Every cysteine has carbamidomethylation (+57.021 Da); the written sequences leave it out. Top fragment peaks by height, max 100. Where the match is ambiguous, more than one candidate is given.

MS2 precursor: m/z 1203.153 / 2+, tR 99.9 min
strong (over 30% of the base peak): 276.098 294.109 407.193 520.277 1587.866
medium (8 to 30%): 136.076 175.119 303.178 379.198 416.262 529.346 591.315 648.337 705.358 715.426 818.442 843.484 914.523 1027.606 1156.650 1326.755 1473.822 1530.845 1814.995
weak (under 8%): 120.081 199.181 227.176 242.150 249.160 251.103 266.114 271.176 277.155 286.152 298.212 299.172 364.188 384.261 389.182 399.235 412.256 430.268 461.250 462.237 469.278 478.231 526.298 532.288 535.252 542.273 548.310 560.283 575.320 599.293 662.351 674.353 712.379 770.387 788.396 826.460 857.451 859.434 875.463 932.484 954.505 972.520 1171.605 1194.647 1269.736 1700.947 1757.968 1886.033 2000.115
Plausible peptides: {"(carb)-SYIIAGGLGGFGLELAQWLIQR": "firm, 99%"}
Share of listed intensity explained: 94% | Bonds covered: 20 of 21 | Protein: Fatty acid synthase (FASN, P49327) | Protein positions: 1886-1907 | Precursor neutral mass: 2404.291 Da | Order not shown by the fragments: S1-Y2
Assigned peaks: 120.081 is imm(F); 136.076 is imm(Y); 175.119 is y1; 199.181 is internal-II-CO; 227.176 is internal-II; 242.150 is internal-IQ; 249.160 is internal-YI-CO; 266.114 is a2; 276.098 is b2-H2O; 277.155 is internal-YI; 286.152 is y2-NH3; 294.109 is b2; 298.212 is internal-IIA; 299.172 is internal-IAGG; 303.178 is y2; 379.198 is a3; 389.182 is b3-H2O; 399.235 is y3-NH3; 407.193 is b3; 416.262 is y3; 520.277 is b4; 529.346 is y4; 591.315 is b5; 648.337 is b6; 705.358 is b7; 715.426 is y5; 818.442 is b8; 826.460 is y6-NH3; 843.484 is y6; 857.451 is b9-H2O; 875.463 is b9; 914.523 is y7; 932.484 is b10; 1027.606 is y8; 1156.650 is y9; 1194.647 is precursor-NH3++; 1269.736 is y10; 1326.755 is y11; 1473.822 is y12; 1530.845 is y13; 1587.866 is y14; 1700.947 is y15; 1757.968 is y16; 1814.995 is y17; 1886.033 is y18

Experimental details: The sample is from Homo sapiens. Experimental condition: material: saliva; clinical group: healthy; fraction: 1. Protease: trypsin. Peptides were fragmented with HCD.